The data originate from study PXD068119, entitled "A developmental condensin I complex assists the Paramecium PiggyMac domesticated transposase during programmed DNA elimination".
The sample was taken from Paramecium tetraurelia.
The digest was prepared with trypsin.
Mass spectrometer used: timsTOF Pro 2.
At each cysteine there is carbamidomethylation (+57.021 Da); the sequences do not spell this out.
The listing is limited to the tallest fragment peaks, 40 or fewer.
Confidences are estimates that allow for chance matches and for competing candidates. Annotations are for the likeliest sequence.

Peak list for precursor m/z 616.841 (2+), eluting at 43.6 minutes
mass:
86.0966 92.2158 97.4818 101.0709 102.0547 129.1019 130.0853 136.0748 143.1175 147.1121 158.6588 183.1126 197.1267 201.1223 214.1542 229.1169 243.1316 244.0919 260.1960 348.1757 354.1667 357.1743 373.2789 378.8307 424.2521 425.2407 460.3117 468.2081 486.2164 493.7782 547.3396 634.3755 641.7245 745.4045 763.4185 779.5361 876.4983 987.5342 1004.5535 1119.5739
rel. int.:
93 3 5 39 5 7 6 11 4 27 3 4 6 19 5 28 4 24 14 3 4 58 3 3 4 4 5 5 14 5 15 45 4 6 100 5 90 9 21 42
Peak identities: 147.1121: y1 +K, 260.1960: y2 +I, 373.2789: y3 +I, 460.3117: y4 +S, 547.3396: y5 +S, 634.3755: y6 +S, 763.4185: y7 +E, 876.4983: y8 +L, 1004.5535: y9 +Q, 1119.5739: y10 +D, 229.1169: b2 +ID, 357.1743: b3 +Q, 129.1019: y1-18, 130.0853: y1-17, 745.4045: y7-18, 987.5342: y9-17, 493.7782: y9-18(2+), 201.1223: a2, 243.1316: int(LE), 244.0919: int(DQ), 486.2164: int(DQLE), 86.0966: L/I immonium, 101.0709: Q immonium, 102.0547: E immonium
Best match: IDQLESSSIIK
Confidence: 99%
Other contenders: none close
Mods: none
Chemical formula: C53H93N13O20
Intensity explained: 90%
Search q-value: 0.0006
Species: Paramecium tetraurelia
Measured neutral mass: 1231.667 Da
Order not fixed by the main ion series: none